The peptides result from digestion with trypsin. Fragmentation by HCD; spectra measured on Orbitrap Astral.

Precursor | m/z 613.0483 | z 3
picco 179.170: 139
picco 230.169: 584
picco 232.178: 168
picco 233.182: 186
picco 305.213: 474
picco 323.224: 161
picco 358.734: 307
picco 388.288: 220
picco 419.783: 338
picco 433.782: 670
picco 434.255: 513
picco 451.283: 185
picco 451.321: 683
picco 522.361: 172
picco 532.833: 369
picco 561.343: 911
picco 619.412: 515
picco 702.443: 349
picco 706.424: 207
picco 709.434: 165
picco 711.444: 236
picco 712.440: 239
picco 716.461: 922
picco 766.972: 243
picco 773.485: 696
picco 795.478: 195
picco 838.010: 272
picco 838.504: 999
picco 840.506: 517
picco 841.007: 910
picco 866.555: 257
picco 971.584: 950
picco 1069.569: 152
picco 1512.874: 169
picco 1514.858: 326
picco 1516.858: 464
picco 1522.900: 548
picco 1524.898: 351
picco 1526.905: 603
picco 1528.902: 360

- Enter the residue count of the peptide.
  Length: 9 residues.

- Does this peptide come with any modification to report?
  Yes, namely a TMTpro tag on the N-terminus, a TMTpro tag on K2 and a TMTpro tag on K9.

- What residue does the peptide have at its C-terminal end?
  It is lysine (K).

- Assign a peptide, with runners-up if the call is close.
  [+304.2071]-EK[+304.2071]PTGPPAK[+304.2071]
Confidence: near certain
Could also be: n/a

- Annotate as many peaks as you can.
  whole tag 305.213, y4^2+ 358.734, b2^2+ 433.782, b1 434.255, y1 451.321, y2 522.361, b4^2+ 532.833, b5^2+ 561.343, y3 619.412, y8^2+ 702.443, y4 716.461, y5 773.485, b2 866.555, y7 971.584

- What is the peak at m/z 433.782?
  m/z 433.782 is assigned as b2^2+, that is, the first 2 residues (EK), charge 2+.

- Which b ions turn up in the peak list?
  b1, b2, b4 and b5.

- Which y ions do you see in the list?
  y1, y2, y3, y4, y5, y7 and y8.